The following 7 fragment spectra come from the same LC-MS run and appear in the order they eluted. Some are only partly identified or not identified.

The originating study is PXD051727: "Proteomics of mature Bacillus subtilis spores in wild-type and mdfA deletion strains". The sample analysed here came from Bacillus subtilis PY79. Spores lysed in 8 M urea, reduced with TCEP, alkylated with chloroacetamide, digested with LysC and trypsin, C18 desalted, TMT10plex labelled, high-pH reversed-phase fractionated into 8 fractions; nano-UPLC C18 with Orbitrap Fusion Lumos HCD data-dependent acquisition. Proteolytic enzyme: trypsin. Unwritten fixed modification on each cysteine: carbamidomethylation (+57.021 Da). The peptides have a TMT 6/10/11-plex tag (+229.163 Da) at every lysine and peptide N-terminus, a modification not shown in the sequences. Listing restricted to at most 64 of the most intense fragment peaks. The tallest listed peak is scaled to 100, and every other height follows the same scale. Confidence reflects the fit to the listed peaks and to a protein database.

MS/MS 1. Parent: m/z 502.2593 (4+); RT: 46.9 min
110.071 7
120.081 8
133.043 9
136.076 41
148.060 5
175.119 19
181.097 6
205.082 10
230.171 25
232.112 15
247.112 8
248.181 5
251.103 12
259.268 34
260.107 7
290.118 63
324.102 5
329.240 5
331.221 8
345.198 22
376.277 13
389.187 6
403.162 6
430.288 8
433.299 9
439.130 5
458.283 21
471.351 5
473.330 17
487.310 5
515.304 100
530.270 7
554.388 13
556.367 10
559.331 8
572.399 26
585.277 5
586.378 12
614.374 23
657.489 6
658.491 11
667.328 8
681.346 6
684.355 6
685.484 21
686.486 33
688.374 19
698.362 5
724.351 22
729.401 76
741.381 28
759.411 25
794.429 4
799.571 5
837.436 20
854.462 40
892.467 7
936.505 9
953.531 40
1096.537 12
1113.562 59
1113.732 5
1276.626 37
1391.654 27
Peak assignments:
* 110.071 = imm. H
* 133.043 = imm. C(cam)
* 136.076 = imm. Y
* 175.119 = y1+
* 230.171 = whole tag
* 232.112 = internal CV-CO
* 260.107 = internal CV
* 324.102 = internal YC
* 331.221 = y2+
* 345.198 = b1+
* 430.288 = a2+
* 439.130 = internal DYC
* 458.283 = b2+
* 487.310 = a3+
* 515.304 = b3+
* 530.270 = y4-NH3+
* 586.378 = a4+
* 614.374 = b4+
* 667.328 = y5-NH3+
* 684.355 = y5+
* 724.351 = y6-NH3+
* 729.401 = b5+
* 741.381 = y6+
* 837.436 = y7-NH3+
* 854.462 = y7+
* 892.467 = b6+
* 936.505 = y8-NH3+
* 953.531 = y8+
* 1096.537 = y9-NH3+
* 1113.562 = y9+
* 1276.626 = y10+
* 1391.654 = y11+
Top candidate: DLGVDYCVIGHSERR isolated at M+1
Assignment confidence: high
Calculated monoisotopic mass: 2004.0050 Da; Share of listed intensity explained: 64%; Cleavages seen: 12 of 14; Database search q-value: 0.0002; Source protein: Triosephosphate isomerase (tpiA, P27876); Protein's organism: Bacillus subtilis

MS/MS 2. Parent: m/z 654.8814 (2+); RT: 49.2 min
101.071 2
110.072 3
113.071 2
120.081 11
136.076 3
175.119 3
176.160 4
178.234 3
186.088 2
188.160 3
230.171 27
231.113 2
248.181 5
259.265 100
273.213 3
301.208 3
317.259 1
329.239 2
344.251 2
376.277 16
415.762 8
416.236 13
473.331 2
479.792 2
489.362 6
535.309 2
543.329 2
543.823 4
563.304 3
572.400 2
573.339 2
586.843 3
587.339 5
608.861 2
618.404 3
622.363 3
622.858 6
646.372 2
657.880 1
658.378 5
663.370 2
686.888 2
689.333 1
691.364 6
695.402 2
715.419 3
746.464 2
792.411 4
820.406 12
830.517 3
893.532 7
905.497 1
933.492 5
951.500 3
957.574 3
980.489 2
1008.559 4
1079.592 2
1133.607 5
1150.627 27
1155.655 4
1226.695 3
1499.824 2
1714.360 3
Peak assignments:
* 101.071 = imm. Q
* 120.081 = imm. F
* 230.171 = whole tag
* 273.213 = a1+
* 301.208 = b1+
* 376.277 = y1+
* 416.236 = b2+
* 489.362 = y2+
* 535.309 = a3+
* 563.304 = b3+
* 618.404 = y3+
* 646.372 = precursor-NH3++
* 663.370 = a4+
* 691.364 = b4+
* 746.464 = y4+
* 792.411 = a5+
* 820.406 = b5+
* 893.532 = y5+
* 905.497 = a6+
* 933.492 = b6+
* 1008.559 = y6+
Top candidate: AN(deam)FQEIK
Assignment confidence: high
Calculated monoisotopic mass: 1307.7491 Da; Mass error: -0.6 ppm; Share of listed intensity explained: 35%; Cleavages seen: 6 of 6; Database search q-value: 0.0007; Source protein: Serine--tRNA ligase (serS, P37464); Protein's organism: Bacillus subtilis

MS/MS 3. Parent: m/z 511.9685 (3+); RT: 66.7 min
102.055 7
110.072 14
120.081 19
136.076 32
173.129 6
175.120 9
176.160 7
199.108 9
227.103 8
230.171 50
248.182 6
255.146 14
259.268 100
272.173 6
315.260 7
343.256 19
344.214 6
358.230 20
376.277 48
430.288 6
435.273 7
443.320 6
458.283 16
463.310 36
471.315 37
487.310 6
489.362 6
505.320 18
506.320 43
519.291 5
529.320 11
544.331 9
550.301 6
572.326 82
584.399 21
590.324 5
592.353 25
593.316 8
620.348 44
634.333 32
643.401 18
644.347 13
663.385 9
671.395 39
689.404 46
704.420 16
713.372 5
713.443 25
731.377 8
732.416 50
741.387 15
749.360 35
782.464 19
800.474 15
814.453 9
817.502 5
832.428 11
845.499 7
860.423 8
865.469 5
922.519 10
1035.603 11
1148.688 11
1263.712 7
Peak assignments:
* 102.055 = imm. E
* 230.171 = whole tag
* 358.230 = b1+
* 376.277 = y1+
* 443.320 = a2+
* 471.315 = b2+
* 487.310 = y2-H2O+
* 505.320 = y2+
* 506.320 = y2+ isotope
* 584.399 = b3+
* 620.348 = y3+
* 713.443 = b4+
* 782.464 = b5-H2O+
* 800.474 = b5+
Top candidate: QILESIDEK isolated at M+1
Assignment confidence: high
Calculated monoisotopic mass: 1531.8863 Da; Share of listed intensity explained: 30%; Cleavages seen: 8 of 8; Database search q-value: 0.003; Source protein: Lipoamide acyltransferase component of branched-chain alpha-keto acid dehydrogenase complex (bfmBB, P37942); Protein's organism: Bacillus subtilis

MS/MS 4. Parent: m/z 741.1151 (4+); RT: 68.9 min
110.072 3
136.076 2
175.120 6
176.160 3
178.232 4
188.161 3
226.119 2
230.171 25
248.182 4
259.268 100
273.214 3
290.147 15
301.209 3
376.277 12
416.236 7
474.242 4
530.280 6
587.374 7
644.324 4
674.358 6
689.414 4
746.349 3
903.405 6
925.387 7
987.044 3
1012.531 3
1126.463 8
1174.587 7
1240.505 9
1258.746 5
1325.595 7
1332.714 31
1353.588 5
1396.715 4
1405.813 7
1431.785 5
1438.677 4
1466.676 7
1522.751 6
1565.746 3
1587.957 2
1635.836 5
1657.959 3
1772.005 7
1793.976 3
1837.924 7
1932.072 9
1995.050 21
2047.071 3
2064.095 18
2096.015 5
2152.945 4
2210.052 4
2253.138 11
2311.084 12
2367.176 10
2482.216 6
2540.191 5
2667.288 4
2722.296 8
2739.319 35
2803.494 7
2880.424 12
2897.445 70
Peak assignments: none made
Top candidate: no peptide assigned

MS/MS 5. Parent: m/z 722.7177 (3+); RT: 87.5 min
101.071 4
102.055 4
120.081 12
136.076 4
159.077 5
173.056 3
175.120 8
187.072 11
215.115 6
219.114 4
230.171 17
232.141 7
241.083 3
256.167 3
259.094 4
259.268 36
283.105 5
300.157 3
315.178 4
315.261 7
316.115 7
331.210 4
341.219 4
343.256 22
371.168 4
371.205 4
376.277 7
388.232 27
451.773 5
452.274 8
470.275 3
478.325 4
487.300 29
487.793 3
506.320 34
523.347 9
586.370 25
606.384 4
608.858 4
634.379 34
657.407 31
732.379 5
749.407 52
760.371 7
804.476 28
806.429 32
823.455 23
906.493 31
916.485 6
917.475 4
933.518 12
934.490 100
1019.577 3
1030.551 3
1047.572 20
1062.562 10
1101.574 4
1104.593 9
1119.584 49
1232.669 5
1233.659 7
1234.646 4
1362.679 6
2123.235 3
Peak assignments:
* 101.071 = imm. Q
* 102.055 = imm. E
* 120.081 = imm. F
* 136.076 = imm. Y
* 159.077 = internal GE-CO
* 173.056 = internal N(deam)G
* 175.120 = y1+
* 187.072 = internal GE
* 215.115 = y2-NH3+
* 219.114 = internal FA
* 230.171 = whole tag
* 232.141 = y2+
* 241.083 = internal EE-H2O
* 256.167 = internal VVG
* 259.094 = internal EE
* 300.157 = internal IGE
* 315.261 = a1+
* 316.115 = internal GEE
* 331.210 = y3+
* 343.256 = b1+
* 371.205 = y4-NH3+
* 388.232 = y4+
* 470.275 = y5-NH3+
* 478.325 = a2+
* 487.300 = y5+
* 506.320 = b2+
* 586.370 = y6+
* 606.384 = a3+
* 634.379 = b3+
* 657.407 = y7+
* 732.379 = b4-NH3+
* 749.407 = b4+
* 804.476 = y8+
* 806.429 = b5+
* 906.493 = a6+
* 916.485 = b6-H2O+
* 933.518 = y9+
* 934.490 = b6+
* 1019.577 = a7+
* 1030.551 = b7-NH3+
* 1047.572 = b7+
* 1062.562 = y10+
* 1101.574 = y11-H2O+
* 1104.593 = b8+
* 1119.584 = y11+
* 1232.669 = y12+
* 1362.679 = b10+
Top candidate: LYQN(deam)GQIGEEFAVVGVGR
Assignment confidence: high
Calculated monoisotopic mass: 2165.1320 Da; Mass error: -0.3 ppm; Share of listed intensity explained: 84%; Cleavages seen: 17 of 17; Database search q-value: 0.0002; Source protein: Glucose-6-phosphate 1-dehydrogenase (zwf, P54547); Protein's organism: Bacillus subtilis

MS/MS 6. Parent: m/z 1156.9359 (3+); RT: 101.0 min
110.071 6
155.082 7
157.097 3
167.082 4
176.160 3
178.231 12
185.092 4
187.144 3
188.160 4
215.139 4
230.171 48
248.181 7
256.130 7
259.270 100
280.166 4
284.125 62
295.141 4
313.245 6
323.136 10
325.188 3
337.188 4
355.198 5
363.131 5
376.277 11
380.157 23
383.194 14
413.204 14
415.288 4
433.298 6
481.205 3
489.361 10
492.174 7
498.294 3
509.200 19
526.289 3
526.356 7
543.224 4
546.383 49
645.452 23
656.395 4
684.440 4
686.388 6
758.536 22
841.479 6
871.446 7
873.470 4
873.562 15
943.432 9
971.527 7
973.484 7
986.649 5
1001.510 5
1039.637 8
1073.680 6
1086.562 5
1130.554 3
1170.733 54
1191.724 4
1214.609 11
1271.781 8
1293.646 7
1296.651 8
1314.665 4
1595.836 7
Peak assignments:
* 230.171 = whole tag
* 376.277 = y1+
* 656.395 = b5+
* 973.484 = b8+
* 1086.562 = b9+
* 1296.651 = b11-H2O+
* 1314.665 = b11+
Top candidate: AGQAVSDDIEVGMM(ox)VEIPSTAVIADQFAK isolated at M+2
Assignment confidence: very low
Other possibilities: AGQAVSDDIEVGM(ox)MVEIPSTAVIADQFAK isolated at M+2 (very low)
The fragments leave the site open.

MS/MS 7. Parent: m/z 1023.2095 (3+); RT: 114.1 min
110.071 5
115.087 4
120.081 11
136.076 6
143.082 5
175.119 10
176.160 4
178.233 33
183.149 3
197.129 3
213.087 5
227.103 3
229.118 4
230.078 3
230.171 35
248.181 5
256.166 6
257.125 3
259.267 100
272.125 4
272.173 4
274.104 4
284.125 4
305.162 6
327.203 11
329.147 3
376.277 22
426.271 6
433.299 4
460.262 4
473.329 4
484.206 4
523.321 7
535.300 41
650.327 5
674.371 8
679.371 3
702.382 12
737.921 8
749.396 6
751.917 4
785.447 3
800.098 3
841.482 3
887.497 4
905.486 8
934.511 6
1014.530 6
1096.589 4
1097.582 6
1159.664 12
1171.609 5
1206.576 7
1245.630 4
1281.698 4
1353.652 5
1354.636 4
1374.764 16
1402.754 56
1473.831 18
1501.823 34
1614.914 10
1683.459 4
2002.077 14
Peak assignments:
* 120.081 = imm. F
* 175.119 = y1+
* 230.078 = internal N(deam)GG
* 230.171 = whole tag
* 256.166 = internal VGV
* 272.125 = internal DVG
* 305.162 = y2-NH3+
* 327.203 = internal NVL
* 329.147 = internal GVN(deam)G
* 426.271 = internal NVLV
* 460.262 = b2+
* 535.300 = y5+
* 650.327 = y6+
* 749.396 = y7+
* 905.486 = y9+
* 1159.664 = b6+
* 1206.576 = y12+
* 1353.652 = y13+
* 1374.764 = a8+
* 1402.754 = b8+
* 1473.831 = a9+
* 1501.823 = b9+
* 1614.914 = b10+
Top candidate: TELKNDENVLVFGEDVGVN(deam)GGVFR isolated at M+1
Assignment confidence: fairly high
Calculated monoisotopic mass: 3065.6075 Da; Share of listed intensity explained: 48%; Cleavages seen: 12 of 23; Source protein: Pyruvate dehydrogenase E1 component subunit beta (pdhB, P21882); Protein's organism: Bacillus subtilis